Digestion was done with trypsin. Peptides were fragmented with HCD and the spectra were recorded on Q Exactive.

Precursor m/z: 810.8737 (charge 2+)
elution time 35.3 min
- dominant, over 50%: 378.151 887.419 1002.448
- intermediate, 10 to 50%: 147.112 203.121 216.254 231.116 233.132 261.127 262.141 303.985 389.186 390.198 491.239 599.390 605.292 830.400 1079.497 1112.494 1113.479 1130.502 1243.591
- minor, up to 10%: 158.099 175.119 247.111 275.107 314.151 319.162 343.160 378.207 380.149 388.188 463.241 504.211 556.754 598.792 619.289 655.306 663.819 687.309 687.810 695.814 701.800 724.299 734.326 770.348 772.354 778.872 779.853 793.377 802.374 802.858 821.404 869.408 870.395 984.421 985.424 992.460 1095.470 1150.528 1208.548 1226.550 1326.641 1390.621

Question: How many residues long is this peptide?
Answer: 15 residues in total.

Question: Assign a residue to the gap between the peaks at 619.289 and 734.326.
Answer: The gap is 115.037, which matches aspartate (D), residue mass 115.027.

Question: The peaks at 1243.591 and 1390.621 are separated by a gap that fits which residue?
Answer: The interval measures 147.030 and matches methionine (M) with oxidation, residue mass 147.035.

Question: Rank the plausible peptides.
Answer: MVM(ox)IQDGPQNTGADK (98%)

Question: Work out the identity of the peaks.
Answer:
| m/z | ion |
|---|---|
| 378.151 | b3 |
| 887.419 | y9 |
| 1002.448 | y10 |
| 1113.479 | b10-NH3 |
| 1243.591 | y12 |
| 1130.502 | b10 |
| 491.239 | b4 |
| 233.132 | M(ox)I-CO internal |
| 830.400 | y8 |
| 203.121 | a2 |
| 390.198 | y4 |
| 231.116 | b2 |
| 389.186 | M(ox)IQ internal |
| 605.292 | y6 |
| 262.141 | y2 |
| 261.127 | M(ox)I internal |
| 147.112 | y1 |
| 1112.494 | b10-H2O |
| 778.872 | parent-CH4SO^2 |
| 504.211 | M(ox)IQD internal |
| 695.814 | y13^2 |
| 734.326 | b6 |
| 1390.621 | y13 |
| 985.424 | y10-NH3 |
| 463.241 | a4 |
| 247.111 | VM(ox) internal |
| 687.810 | y13-NH3^2 13C |
| 984.421 | y10-H2O |
| 314.151 | b3-CH4SO |
| 619.289 | b5 |
| 870.395 | b8-H2O |
| 687.309 | y13-NH3^2 |
| 869.408 | y9-H2O |
| 556.754 | y11-H2O^2 |
| 663.819 | y13-CH4SO^2 |
| 1226.550 | y12-NH3 |

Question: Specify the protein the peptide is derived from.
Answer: Far upstream element binding protein 1 (FUBP1, A0AAF6DMH3), residues 239 to 253.

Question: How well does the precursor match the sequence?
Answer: The m/z calculates to 810.8714, so the error is +2.8 ppm.